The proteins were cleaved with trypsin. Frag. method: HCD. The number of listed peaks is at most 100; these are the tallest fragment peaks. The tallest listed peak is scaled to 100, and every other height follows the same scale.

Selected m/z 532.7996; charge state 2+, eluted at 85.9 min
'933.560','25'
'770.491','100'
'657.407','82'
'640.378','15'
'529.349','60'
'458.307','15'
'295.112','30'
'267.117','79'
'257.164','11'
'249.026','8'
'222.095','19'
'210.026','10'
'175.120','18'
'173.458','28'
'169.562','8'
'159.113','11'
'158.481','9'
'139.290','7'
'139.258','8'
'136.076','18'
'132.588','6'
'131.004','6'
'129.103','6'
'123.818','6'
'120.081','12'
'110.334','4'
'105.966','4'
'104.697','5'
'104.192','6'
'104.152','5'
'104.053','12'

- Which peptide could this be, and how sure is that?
  MYLQAAIVR (confidence 0.99)

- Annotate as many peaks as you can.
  {"Imm-M": 104.053, "Imm-Y": 136.076, "y1": 175.120, "y2-NH3": 257.164, "a2": 267.117, "b2": 295.112, "y4": 458.307, "y5": 529.349, "y6-NH3": 640.378, "y6": 657.407, "y7": 770.491, "y8": 933.560}

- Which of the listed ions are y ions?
  y1, y4, y5, y6, y7 and y8.

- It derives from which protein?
  Cullin-2 (CUL2, Q13617), residues 678 to 686.